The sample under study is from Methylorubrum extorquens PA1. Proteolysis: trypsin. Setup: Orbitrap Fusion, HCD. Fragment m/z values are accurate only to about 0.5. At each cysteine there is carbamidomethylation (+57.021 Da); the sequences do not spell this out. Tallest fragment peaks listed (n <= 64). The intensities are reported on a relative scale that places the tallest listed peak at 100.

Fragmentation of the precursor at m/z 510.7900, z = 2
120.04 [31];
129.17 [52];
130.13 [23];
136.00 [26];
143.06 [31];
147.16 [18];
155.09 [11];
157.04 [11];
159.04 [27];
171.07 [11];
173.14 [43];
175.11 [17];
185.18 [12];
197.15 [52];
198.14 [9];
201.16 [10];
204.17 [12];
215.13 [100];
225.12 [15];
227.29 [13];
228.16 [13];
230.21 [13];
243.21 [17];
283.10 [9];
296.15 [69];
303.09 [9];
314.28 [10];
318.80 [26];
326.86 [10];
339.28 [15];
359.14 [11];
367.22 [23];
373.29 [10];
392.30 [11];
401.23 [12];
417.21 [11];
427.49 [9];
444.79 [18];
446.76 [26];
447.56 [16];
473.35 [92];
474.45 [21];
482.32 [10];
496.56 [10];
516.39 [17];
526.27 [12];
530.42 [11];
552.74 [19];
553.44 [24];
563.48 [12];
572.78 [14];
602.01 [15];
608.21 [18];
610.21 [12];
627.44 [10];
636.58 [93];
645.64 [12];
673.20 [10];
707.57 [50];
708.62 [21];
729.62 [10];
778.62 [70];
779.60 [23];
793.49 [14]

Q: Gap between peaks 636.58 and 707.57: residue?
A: The match is alanine (A): gap 70.99, residue mass 71.04.

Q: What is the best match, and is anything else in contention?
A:
1) EIAAYGGLVK: confident

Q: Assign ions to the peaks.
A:
m/z 129.17: y1-H2O
m/z 147.16: y1
m/z 215.13: a2
m/z 225.12: b2-H2O
m/z 243.21: b2
m/z 296.15: b3-H2O
m/z 314.28: b3
m/z 367.22: b4-H2O
m/z 473.35: y5
m/z 474.45: y5 isotope
m/z 530.42: b5-H2O
m/z 636.58: y6
m/z 707.57: y7
m/z 708.62: y7 isotope
m/z 778.62: y8
m/z 779.60: y8 isotope

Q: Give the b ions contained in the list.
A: b2 and b3.